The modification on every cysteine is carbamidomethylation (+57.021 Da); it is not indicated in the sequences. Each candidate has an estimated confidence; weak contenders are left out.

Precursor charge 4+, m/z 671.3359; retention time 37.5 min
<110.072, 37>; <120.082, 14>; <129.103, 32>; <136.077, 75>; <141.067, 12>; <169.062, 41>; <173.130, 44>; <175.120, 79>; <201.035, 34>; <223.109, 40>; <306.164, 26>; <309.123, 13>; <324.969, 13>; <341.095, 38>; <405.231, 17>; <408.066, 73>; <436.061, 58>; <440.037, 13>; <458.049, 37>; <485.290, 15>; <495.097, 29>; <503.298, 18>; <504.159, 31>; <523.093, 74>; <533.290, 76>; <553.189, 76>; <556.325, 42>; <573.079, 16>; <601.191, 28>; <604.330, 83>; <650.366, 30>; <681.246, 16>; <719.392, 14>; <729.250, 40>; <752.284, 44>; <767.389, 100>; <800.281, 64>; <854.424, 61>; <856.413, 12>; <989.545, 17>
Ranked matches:
* GPNAGEVTQGFALGIKCGASYAQVMR, probability 90%
Modifications: only the fixed ones; Intensity explained: 34%; Source protein: Thioredoxin reductase 2, mitochondrial (TXNRD2, Q9NNW7); Position in protein: 467-492; Organism: Homo sapiens; Order taken from the database: G1-A19
Ion assignments:
| m/z | ion |
|---|---|
| 120.082 | immonium F |
| 136.077 | immonium Y |
| 175.120 | y1 |
| 306.164 | y2 |
| 405.231 | y3 |
| 533.290 | y4 |
| 604.330 | y5 |
| 767.389 | y6 |
| 854.424 | y7 |

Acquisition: In terms of species, the sample is from Homo sapiens. The peptide ions were fragmented by HCD.